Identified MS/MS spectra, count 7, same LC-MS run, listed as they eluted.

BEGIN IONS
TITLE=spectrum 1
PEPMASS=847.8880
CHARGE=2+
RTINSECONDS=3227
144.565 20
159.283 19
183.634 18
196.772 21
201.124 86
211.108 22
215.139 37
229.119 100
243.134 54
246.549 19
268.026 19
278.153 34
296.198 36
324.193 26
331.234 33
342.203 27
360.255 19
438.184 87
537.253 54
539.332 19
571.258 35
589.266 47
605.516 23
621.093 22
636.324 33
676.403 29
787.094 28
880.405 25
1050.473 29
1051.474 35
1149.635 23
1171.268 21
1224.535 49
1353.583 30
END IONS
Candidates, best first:
  EVIESSGNENVVC[Carbamidomethyl]MK, 0.99
Bond coverage: 8 of 14
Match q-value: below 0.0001
Residues whose order the peaks leave open: E1-V2, G7-N10, M14-K15
Peak assignments: 201.124 = a2, 211.108 = b2-H2O, 215.139 = int IE-CO, 229.119 = b2, 243.134 = int IE, 278.153 = y2, 324.193 = b3-H2O, 342.203 = b3, 438.184 = y3, 537.253 = y4, 636.324 = y5, 1050.473 = y9, 1051.474 = y9 iso1, 1224.535 = y11, 1353.583 = y12

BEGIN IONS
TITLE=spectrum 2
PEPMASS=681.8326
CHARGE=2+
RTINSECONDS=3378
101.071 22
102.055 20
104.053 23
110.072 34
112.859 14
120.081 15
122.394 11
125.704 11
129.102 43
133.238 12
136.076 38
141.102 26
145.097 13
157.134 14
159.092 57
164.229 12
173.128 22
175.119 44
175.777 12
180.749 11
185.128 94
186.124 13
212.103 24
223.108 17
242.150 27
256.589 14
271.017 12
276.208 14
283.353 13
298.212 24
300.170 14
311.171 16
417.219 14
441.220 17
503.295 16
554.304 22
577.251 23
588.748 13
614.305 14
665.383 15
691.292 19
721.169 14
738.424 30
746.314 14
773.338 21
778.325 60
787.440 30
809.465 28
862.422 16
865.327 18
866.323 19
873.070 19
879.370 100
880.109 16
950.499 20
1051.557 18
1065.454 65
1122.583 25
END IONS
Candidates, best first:
  IAIWTSNC[Carbamidomethyl]QNR, 0.99
Bond coverage: 8 of 10
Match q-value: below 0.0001
Residues whose order the peaks leave open: I1-A2, Q9-N10
Peak assignments: 101.071 = Q immonium, 157.134 = a2, 159.092 = W immonium, 175.119 = y1, 185.128 = b2, 298.212 = b3, 417.219 = y3, 577.251 = y4, 691.292 = y5, 778.325 = y6, 879.370 = y7, 1065.454 = y8

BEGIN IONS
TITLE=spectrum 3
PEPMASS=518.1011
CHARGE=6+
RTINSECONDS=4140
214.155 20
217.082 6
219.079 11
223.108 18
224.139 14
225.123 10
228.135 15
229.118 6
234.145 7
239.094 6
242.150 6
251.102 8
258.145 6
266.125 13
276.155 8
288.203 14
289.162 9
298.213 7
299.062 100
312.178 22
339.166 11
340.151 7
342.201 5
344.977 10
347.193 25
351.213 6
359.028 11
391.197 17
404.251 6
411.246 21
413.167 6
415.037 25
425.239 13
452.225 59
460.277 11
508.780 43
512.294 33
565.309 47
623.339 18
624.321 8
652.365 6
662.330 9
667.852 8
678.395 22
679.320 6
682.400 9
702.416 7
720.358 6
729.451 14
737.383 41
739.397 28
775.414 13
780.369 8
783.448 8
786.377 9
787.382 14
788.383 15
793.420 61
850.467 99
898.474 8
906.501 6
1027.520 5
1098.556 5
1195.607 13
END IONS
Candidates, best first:
  YSLAGHPSQNQLHFSLKPAEDTGLTVHR, 0.90
Bond coverage: 11 of 27
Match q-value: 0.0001
Residues whose order the peaks leave open: Y1-S2, L3-P7, S8-K17, G23-L24, H27-R28
Peak assignments: 223.108 = a2, 242.150 = int LAG, 251.102 = b2, 266.125 = int AGH, 312.178 = y2, 411.246 = y3, 413.167 = int PAED, 512.294 = y4, 682.400 = y6, 783.448 = y7, 793.420 = y21^3, 898.474 = y8, 1027.520 = y9, 1098.556 = y10, 1195.607 = y11
Another precursor seems to contribute: AILNYIAEK (2+), giving 276.155 = y2, 298.213 = b3, 347.193 = y3, 460.277 = y4, 623.339 = y5, 737.383 = y6, 850.467 = y7

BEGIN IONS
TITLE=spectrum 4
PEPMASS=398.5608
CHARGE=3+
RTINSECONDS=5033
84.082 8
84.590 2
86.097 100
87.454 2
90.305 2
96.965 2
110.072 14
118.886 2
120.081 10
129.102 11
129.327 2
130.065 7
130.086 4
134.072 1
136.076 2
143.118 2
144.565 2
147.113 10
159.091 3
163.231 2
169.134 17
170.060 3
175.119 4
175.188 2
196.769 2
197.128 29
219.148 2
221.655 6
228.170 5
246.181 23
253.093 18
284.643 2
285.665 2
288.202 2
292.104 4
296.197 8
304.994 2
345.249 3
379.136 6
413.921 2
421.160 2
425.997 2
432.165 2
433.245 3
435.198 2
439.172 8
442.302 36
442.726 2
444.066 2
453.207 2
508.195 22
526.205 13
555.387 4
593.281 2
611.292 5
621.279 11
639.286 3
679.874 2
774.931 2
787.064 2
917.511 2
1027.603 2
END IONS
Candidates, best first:
  HDWSIIPVVK, 0.99
Bond coverage: 8 of 9
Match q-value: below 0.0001
Residues whose order the peaks leave open: H1-D2
Peak assignments: 84.082 = K-NH3 immonium, 86.097 = L/I immonium, 110.072 = H immonium, 129.102 = y1-H2O, 130.086 = y1-NH3, 147.113 = y1, 159.091 = W immonium, 169.134 = int PV-CO, 197.128 = int PV, 221.655 = y4^2, 228.170 = y2-H2O, 246.181 = y2, 253.093 = b2, 296.197 = int PVV, 345.249 = y3, 421.160 = b3-H2O, 439.172 = b3, 442.302 = y4, 508.195 = b4-H2O, 526.205 = b4, 555.387 = y5, 611.292 = a5, 621.279 = b5-H2O, 639.286 = b5

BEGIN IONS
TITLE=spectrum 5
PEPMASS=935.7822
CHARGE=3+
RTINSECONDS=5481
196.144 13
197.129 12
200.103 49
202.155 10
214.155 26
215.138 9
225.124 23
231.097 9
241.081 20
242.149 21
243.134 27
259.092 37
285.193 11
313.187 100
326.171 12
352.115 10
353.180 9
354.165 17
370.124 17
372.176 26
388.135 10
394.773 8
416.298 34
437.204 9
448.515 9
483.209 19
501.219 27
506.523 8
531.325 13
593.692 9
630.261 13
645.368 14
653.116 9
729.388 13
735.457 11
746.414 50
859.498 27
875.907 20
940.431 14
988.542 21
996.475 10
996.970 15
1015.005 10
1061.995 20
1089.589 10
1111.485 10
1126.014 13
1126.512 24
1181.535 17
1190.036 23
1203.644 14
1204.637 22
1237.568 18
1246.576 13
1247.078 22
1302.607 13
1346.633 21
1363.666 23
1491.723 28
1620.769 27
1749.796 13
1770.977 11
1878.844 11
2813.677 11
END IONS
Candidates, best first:
  IAQLEEELEEEQC[Carbamidomethyl]NTELTNDRLK as its M+1 isotope, 0.90
Bond coverage: 16 of 22
Residues whose order the peaks leave open: I1-Q3, R21-K23
Peak assignments: 197.129 = int LT-H2O, 200.103 = int AQ, 214.155 = int QL-CO, 215.138 = int LT, 225.124 = int LE-H2O, 231.097 = int TE, 241.081 = int EE-H2O, 242.149 = int QL, 243.134 = int LE, 259.092 = int EE, 285.193 = a3, 313.187 = b3, 354.165 = int LEE-H2O, 370.124 = int EEE-H2O, 372.176 = int LEE, 388.135 = int EEE, 416.298 = y3, 501.219 = int LEEE, 531.325 = y4, 645.368 = y5, 729.388 = y6-NH3, 746.414 = y6, 859.498 = y7, 988.542 = y8, 996.475 = y16^2, 996.970 = y16^2 iso1, 1089.589 = y9, 1190.036 = y19^2, 1203.644 = y10, 1204.637 = y10 iso1, 1237.568 = y20-H2O^2, 1246.576 = y20^2, 1247.078 = y20^2 iso1, 1346.633 = y11-NH3, 1363.666 = y11, 1491.723 = y12, 1620.769 = y13, 1749.796 = y14, 1878.844 = y15

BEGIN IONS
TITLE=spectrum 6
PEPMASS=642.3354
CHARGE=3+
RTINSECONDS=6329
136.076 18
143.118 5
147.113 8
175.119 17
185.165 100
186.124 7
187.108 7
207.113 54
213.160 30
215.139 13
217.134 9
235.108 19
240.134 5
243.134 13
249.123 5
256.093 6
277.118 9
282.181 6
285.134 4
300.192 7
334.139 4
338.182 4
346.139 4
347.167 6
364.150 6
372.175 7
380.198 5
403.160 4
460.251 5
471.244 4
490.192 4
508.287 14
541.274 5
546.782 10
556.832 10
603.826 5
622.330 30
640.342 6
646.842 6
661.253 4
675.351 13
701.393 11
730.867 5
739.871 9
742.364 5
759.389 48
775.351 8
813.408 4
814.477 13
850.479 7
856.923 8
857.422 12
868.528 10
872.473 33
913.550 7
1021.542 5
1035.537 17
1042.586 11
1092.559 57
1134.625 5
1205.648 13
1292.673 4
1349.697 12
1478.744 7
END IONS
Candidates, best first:
  LVSFEGSLGYLHNGLYR, 0.99
Bond coverage: 14 of 16
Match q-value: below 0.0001
Residues whose order the peaks leave open: L1-V2, G14-L15
Peak assignments: 136.076 = Y immonium, 175.119 = y1, 185.165 = a2, 187.108 = int VS, 207.113 = int SF-CO, 213.160 = b2, 235.108 = int SF, 249.123 = int FE-CO, 277.118 = int FE, 282.181 = b3-H2O, 300.192 = b3, 334.139 = int FEG, 338.182 = y2, 346.139 = int SFE-H2O, 364.150 = int SFE, 380.198 = y6^2, 508.287 = y4, 546.782 = y9^2, 622.330 = y5, 646.842 = y11^2, 675.351 = y12^2, 730.867 = y13-H2O^2, 739.871 = y13^2, 742.364 = y6-NH3, 759.389 = y6, 813.408 = y14^2, 856.923 = y15^2, 857.422 = y15^2 iso1, 872.473 = y7, 1035.537 = y8, 1092.559 = y9, 1205.648 = y10, 1292.673 = y11, 1349.697 = y12, 1478.744 = y13

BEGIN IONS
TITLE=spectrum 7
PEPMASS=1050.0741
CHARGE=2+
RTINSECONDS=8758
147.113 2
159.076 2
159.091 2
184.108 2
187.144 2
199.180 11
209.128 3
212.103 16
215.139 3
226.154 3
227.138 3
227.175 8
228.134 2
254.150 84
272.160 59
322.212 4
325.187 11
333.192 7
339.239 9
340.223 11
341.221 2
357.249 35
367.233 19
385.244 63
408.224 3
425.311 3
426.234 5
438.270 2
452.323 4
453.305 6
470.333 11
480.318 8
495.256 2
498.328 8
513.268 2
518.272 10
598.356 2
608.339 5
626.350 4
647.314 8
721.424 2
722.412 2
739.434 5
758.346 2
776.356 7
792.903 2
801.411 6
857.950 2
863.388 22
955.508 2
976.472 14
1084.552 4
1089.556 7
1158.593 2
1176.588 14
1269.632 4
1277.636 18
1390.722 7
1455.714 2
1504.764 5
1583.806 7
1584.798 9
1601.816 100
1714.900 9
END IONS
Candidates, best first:
  GTLIIPNLTSLLSEEGQWK, 0.99
Bond coverage: 16 of 18
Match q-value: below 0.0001
Residues whose order the peaks leave open: G1-T2, G16-Q17
Peak assignments: 147.113 = y1, 159.076 = b2, 159.091 = W immonium, 184.108 = int PN-CO, 187.144 = int TL-CO, 199.180 = int LI-CO, 212.103 = int PN, 215.139 = int TL, 227.175 = int LI, 228.134 = int NL, 254.150 = b3-H2O, 272.160 = b3, 325.187 = int IPN, 333.192 = y2, 357.249 = a4, 367.233 = b4-H2O, 385.244 = b4, 426.234 = int PNLT, 438.270 = int IIPN, 470.333 = a5, 480.318 = b5-H2O, 498.328 = b5, 513.268 = int PNLTS, 518.272 = y4, 626.350 = int PNLTSL, 647.314 = y5, 758.346 = y6-H2O, 776.356 = y6, 792.903 = y14-NH3^2, 801.411 = y14^2, 857.950 = y15^2, 863.388 = y7, 976.472 = y8, 1089.556 = y9, 1176.588 = y10, 1277.636 = y11, 1390.722 = y12, 1504.764 = y13, 1583.806 = y14-H2O, 1584.798 = y14-NH3, 1601.816 = y14, 1714.900 = y15

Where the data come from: Source organism: Dicentrarchus labrax. The enzyme used for digestion was trypsin. Run on Q Exactive.